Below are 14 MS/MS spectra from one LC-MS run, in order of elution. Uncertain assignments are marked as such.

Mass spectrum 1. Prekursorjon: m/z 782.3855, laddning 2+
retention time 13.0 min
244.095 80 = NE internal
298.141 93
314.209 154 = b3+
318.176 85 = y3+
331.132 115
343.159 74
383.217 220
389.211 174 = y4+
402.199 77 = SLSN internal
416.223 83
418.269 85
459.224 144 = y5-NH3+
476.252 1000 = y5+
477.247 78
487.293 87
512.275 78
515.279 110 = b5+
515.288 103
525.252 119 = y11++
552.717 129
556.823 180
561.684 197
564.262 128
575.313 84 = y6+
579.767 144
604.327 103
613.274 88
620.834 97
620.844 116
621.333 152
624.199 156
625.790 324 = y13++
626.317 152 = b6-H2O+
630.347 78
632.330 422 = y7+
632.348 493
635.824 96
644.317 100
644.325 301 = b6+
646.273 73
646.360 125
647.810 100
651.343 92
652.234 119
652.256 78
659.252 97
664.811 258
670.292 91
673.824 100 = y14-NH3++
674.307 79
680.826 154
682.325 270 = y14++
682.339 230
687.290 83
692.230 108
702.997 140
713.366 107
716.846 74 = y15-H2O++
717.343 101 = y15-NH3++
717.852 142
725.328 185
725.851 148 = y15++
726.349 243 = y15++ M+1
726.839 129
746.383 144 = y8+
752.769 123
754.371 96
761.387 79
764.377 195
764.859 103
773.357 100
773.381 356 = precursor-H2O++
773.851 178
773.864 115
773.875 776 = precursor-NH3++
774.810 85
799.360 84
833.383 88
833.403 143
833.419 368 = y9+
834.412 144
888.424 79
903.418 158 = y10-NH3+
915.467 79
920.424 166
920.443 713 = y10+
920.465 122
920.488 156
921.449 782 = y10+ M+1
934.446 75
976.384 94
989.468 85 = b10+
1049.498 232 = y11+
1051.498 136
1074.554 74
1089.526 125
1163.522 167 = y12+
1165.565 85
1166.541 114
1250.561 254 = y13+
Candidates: {"ISLSNESSNGVSANGK": 0.99}
Theoretical neutral mass: 1562.7536 Da
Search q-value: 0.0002
Measured neutral mass: 1562.756 Da

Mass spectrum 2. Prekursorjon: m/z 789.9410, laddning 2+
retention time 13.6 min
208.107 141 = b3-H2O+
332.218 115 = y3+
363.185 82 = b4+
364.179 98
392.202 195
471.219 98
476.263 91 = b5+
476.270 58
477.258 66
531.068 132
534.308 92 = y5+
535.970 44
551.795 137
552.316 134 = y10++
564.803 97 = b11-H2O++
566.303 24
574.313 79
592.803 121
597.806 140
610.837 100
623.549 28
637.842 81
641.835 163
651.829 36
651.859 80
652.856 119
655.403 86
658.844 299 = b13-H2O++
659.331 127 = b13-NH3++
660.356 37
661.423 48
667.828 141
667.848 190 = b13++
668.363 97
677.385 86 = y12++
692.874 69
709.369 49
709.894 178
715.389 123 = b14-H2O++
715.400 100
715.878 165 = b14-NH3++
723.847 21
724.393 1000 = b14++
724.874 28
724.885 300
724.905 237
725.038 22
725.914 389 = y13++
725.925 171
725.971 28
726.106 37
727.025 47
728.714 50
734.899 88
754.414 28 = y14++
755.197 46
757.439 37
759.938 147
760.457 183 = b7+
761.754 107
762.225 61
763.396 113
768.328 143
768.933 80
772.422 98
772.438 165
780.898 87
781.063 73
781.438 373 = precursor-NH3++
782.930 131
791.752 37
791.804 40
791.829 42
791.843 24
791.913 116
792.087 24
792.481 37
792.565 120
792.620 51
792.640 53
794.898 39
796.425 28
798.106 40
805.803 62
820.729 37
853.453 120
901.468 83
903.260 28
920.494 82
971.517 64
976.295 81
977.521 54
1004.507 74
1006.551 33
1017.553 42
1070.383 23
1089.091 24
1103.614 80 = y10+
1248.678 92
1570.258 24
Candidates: {"AGPHIKRGNNTTSLL": 0.99}
Theoretical neutral mass: 1577.8638 Da
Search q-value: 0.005
Measured neutral mass: 1577.867 Da

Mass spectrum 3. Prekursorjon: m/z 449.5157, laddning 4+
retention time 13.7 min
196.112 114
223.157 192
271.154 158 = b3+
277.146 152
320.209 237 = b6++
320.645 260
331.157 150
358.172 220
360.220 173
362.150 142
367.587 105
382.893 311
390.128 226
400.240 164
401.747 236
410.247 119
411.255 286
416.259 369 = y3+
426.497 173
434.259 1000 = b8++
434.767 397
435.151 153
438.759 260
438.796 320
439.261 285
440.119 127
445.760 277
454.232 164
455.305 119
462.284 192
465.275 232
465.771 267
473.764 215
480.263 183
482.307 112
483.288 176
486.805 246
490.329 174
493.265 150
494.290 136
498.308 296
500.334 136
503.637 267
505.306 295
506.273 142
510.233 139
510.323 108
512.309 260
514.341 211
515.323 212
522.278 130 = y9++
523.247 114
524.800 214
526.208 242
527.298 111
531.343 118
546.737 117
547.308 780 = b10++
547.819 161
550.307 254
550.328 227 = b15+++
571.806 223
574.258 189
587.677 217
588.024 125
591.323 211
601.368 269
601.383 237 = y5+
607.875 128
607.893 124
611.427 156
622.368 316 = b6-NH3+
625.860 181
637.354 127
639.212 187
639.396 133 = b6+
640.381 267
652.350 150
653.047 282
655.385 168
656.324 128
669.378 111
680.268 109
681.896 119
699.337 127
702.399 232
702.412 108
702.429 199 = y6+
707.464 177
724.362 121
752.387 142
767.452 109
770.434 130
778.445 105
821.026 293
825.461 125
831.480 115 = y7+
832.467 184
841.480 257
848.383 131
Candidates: {"GGRVIRLDPETGKRLQ": 0.99}
Theoretical neutral mass: 1794.0224 Da
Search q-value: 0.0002
Measured neutral mass: 1794.034 Da

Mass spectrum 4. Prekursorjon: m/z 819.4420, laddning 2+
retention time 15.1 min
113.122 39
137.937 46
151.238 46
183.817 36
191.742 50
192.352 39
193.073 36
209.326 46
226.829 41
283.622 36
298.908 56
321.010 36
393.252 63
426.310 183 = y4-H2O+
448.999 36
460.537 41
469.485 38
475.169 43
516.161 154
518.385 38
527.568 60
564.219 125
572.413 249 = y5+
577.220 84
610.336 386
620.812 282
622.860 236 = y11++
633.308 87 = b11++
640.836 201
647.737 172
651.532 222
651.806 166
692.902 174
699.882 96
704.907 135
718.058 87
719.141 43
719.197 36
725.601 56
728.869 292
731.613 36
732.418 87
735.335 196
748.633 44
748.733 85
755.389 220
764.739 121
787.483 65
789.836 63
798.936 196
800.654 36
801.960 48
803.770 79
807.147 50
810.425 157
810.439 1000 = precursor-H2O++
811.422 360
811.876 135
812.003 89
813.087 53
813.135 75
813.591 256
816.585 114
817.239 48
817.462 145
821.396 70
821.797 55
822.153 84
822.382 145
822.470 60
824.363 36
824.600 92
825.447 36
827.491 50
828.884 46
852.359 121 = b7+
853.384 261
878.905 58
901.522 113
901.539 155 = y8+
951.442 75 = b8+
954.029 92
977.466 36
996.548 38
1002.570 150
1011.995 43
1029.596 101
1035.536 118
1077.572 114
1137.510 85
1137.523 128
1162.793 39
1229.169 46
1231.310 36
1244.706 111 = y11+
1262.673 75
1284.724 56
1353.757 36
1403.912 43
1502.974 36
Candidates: {"ETYTNKDVDKALLK": 0.80}
Measured neutral mass: 1636.869 Da

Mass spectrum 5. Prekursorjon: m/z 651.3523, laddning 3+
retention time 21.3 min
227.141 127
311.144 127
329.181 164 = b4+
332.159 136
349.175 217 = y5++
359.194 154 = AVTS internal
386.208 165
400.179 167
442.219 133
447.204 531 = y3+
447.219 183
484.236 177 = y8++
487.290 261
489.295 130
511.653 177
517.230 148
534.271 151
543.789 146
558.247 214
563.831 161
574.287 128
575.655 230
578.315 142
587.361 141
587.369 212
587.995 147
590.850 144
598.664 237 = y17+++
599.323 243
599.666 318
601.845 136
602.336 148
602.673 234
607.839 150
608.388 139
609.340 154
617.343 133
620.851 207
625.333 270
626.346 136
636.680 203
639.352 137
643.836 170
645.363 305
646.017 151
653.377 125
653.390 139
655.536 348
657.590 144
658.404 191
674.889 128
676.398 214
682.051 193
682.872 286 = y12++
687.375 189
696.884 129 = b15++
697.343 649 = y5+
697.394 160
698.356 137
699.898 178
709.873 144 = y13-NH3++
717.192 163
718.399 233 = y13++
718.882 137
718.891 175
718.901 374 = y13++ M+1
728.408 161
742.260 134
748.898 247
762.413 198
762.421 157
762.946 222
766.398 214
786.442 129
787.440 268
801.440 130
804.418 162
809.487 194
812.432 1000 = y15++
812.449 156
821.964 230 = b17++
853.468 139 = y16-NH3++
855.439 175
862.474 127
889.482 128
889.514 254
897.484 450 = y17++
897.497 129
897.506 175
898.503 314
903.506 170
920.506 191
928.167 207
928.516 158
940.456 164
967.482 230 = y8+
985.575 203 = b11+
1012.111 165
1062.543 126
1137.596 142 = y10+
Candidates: {"GTAVTSAKVAVNGVHLHYQ": 0.99}
Theoretical neutral mass: 1951.0276 Da
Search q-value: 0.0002
Measured neutral mass: 1951.035 Da

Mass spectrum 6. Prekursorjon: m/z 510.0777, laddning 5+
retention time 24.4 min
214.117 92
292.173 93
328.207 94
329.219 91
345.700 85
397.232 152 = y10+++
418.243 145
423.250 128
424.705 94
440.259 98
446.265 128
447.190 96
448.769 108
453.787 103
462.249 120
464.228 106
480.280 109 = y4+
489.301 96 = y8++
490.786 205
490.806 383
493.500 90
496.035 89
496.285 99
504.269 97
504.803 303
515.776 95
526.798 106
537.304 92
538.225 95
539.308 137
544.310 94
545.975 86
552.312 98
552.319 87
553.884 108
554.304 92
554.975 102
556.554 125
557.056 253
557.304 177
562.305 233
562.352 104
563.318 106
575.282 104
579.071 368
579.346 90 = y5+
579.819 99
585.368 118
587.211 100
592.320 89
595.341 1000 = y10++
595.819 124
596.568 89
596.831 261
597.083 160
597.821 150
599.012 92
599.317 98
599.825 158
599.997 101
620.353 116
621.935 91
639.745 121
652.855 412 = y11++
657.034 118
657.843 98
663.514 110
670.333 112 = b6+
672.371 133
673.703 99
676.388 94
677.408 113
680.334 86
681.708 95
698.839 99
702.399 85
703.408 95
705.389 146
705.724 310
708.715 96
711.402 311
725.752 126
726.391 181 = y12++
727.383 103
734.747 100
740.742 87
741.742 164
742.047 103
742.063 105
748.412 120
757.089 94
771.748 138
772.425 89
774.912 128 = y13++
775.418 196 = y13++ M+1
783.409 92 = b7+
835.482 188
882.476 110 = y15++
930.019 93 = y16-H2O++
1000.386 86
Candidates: {"YAAQVHLKSPFDPDNKRVKGIY": 0.90}
Theoretical neutral mass: 2545.3441 Da
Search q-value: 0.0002
Measured neutral mass: 2545.352 Da

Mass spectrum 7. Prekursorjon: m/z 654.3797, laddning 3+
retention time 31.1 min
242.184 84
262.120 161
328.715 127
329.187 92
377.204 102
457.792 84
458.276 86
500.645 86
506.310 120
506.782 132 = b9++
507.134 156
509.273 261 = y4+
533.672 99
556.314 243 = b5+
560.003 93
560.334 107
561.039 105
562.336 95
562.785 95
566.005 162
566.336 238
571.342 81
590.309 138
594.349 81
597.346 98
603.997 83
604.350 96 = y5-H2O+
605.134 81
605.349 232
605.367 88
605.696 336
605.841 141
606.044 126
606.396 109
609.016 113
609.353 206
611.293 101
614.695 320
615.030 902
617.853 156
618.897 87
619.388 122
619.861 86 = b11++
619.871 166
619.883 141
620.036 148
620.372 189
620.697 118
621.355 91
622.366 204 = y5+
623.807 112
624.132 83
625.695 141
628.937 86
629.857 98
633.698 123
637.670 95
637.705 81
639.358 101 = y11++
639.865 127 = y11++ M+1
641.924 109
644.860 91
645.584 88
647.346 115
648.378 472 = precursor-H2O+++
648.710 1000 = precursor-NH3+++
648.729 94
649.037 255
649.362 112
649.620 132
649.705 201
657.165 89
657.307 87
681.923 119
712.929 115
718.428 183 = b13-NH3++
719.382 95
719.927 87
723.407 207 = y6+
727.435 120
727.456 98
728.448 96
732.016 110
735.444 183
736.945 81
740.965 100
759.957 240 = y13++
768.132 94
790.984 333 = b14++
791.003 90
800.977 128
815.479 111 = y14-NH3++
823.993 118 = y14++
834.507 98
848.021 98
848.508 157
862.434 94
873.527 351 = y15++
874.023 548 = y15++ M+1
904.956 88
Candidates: {"SQVQLKGRDLLTLKNFT": 0.99}
Theoretical neutral mass: 1960.1106 Da
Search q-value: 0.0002
Measured neutral mass: 1960.117 Da

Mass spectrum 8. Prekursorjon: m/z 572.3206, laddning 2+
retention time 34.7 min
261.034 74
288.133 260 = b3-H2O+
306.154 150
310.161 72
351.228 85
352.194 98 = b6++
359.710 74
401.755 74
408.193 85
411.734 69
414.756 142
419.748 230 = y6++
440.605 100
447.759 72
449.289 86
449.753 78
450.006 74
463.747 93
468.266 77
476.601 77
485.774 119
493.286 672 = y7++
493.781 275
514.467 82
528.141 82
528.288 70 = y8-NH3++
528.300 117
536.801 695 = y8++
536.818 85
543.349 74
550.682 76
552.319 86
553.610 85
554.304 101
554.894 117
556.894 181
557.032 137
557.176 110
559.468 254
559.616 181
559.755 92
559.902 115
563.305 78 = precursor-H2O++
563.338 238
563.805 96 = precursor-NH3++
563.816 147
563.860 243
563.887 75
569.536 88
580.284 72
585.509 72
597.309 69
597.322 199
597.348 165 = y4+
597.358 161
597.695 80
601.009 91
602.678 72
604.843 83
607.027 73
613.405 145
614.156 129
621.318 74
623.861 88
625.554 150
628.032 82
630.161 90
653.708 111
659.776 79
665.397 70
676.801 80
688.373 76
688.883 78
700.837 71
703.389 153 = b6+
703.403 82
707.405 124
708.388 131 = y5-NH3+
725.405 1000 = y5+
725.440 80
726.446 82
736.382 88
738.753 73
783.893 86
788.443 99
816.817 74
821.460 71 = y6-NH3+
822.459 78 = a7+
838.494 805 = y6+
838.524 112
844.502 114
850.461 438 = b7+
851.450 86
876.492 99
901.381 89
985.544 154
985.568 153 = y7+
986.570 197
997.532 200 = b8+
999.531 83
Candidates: {"ASFLQRFFK": 0.99}
Theoretical neutral mass: 1142.6237 Da
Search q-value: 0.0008
Measured neutral mass: 1142.627 Da

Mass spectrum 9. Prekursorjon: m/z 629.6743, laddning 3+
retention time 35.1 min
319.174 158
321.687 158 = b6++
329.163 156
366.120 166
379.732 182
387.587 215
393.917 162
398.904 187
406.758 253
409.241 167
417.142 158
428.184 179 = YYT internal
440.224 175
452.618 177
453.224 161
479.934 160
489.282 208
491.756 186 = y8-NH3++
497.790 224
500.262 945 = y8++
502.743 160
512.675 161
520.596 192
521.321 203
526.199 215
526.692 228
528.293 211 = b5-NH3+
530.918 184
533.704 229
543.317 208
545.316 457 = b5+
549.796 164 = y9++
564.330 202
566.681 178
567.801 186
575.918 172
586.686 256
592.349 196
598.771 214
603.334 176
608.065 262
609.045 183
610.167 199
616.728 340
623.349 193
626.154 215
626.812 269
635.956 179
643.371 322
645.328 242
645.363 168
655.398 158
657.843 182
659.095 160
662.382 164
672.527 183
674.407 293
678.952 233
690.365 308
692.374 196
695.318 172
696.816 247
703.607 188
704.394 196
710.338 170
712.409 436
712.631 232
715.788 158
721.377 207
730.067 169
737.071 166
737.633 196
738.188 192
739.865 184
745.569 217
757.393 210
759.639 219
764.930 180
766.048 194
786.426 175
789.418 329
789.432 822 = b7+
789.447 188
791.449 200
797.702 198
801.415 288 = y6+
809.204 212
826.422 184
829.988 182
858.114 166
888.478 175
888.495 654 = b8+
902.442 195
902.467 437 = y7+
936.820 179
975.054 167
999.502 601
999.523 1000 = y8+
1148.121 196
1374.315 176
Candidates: {"VVSKMPFVPTNYYTLK": 0.90}
Theoretical neutral mass: 1886.0012 Da
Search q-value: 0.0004
Measured neutral mass: 1886.001 Da

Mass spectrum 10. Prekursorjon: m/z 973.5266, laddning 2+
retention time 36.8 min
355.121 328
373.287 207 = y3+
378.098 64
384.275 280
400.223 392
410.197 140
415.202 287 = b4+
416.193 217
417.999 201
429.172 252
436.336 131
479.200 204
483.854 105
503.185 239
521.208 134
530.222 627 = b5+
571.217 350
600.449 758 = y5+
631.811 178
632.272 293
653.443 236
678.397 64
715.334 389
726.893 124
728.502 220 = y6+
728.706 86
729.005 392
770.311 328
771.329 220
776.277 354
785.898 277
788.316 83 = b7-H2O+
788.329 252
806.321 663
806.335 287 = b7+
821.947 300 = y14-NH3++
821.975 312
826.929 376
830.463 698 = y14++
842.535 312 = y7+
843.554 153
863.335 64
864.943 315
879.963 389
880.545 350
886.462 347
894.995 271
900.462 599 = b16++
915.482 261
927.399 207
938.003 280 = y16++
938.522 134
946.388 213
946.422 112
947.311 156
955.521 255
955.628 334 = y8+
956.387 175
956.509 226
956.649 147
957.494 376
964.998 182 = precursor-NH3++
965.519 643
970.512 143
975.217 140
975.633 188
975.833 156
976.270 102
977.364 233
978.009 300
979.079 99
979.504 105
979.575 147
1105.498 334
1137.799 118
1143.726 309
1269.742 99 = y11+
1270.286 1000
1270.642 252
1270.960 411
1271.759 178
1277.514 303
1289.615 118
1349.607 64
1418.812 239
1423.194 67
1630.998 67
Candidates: {"ASQQDFENALNQVKLLK": 0.99}
Theoretical neutral mass: 1945.0269 Da
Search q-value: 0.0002
Measured neutral mass: 1945.039 Da

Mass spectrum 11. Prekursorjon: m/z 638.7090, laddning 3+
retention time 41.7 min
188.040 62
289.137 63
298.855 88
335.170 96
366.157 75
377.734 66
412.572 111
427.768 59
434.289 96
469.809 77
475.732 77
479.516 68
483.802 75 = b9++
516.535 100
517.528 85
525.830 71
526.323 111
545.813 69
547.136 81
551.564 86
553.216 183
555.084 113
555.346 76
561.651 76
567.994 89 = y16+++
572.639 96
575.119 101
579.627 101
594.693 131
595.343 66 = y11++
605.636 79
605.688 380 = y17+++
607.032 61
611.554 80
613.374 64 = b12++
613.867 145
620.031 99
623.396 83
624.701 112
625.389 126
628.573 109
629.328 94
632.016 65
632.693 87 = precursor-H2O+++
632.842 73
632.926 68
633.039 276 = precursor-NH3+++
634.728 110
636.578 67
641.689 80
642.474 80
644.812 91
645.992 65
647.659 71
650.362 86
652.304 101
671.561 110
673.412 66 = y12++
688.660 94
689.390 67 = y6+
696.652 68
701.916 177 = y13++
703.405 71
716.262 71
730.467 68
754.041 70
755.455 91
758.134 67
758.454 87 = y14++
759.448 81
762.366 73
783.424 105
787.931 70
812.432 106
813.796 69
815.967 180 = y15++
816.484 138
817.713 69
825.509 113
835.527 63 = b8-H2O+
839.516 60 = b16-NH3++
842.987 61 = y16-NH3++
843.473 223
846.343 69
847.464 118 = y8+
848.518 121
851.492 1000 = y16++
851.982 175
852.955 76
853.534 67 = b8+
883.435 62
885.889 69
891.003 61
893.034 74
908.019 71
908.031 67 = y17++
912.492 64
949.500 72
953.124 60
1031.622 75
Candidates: {"VLADLGRKITSALRSLSN": 0.99}
Theoretical neutral mass: 1913.1058 Da
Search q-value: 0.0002
Measured neutral mass: 1913.105 Da

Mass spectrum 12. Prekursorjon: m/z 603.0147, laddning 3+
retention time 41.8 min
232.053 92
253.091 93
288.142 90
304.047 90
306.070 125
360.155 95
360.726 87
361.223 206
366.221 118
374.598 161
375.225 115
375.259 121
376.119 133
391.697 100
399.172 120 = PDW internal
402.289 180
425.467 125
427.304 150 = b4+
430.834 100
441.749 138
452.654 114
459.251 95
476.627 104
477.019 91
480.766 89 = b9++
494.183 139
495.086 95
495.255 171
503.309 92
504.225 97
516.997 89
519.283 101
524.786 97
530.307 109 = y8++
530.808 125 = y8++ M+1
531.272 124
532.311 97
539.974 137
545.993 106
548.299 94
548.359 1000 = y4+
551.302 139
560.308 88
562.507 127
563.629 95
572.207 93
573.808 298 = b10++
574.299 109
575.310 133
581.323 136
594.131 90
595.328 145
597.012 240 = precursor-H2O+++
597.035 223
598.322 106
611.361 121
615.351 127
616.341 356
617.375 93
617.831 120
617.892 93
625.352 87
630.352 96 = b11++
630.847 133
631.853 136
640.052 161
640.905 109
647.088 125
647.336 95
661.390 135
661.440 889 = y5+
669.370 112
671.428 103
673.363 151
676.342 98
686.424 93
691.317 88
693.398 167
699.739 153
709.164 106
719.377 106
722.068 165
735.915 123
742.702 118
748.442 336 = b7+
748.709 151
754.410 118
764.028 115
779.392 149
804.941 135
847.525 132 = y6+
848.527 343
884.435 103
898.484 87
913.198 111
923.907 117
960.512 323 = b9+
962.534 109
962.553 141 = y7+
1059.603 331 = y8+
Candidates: {"AKKVGYTPDWIFLLR": 0.90}
Theoretical neutral mass: 1806.0192 Da
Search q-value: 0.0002
Measured neutral mass: 1806.022 Da

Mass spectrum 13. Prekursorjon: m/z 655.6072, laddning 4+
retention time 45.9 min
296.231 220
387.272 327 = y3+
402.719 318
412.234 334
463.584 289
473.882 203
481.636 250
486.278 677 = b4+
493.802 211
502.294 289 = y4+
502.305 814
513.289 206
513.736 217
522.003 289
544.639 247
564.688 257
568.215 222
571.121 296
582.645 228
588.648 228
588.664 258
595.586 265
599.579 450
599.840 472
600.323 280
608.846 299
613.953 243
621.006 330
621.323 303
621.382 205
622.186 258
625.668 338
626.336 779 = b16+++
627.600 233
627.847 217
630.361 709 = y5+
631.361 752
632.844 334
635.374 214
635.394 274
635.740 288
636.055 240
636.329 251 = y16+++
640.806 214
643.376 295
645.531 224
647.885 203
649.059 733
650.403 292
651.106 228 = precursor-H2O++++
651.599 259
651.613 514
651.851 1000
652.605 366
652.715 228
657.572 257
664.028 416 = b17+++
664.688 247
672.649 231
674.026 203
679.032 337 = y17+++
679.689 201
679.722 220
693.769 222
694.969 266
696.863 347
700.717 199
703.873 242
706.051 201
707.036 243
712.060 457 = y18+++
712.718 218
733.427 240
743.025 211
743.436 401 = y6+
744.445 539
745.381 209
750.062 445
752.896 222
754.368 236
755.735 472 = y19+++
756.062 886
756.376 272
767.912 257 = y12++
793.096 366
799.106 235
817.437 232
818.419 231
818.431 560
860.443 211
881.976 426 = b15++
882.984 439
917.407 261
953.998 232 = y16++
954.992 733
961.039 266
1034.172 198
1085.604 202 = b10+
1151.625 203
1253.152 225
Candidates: {"[Acetyl]-ALKMVKGSIDRMFDKNLQDLVR": 0.90}
Theoretical neutral mass: 2618.4036 Da
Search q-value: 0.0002
Measured neutral mass: 2618.400 Da

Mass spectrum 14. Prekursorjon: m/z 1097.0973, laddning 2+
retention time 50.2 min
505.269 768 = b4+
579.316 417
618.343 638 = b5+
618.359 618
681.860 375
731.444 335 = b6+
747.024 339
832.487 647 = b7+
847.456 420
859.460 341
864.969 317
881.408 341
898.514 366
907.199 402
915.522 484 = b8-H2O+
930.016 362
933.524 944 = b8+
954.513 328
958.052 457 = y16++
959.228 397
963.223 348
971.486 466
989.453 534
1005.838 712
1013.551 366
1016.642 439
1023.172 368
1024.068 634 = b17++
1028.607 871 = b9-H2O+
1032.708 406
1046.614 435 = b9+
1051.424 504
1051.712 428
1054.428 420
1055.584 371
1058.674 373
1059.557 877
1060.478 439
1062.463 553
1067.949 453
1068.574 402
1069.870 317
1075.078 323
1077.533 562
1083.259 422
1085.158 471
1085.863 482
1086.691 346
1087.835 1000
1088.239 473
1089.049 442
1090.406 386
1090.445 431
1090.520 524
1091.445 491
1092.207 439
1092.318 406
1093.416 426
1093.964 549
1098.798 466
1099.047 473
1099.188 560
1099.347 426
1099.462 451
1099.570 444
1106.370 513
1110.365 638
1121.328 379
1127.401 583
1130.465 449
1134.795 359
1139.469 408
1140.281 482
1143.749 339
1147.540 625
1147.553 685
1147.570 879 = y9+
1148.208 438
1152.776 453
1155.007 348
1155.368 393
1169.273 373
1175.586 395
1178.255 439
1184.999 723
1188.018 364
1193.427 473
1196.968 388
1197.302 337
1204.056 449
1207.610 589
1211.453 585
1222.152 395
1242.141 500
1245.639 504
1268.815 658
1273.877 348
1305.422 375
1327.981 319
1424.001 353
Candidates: {"YDLLILTTIPGLNYRHYQ": 0.90}
Theoretical neutral mass: 2192.1630 Da
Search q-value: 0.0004
Measured neutral mass: 2192.180 Da

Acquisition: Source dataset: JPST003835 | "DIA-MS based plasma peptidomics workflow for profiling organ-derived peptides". The sample comes from Mus musculus. Digestion protocol: none (no protease). Acquisition was done on timsTOF HT.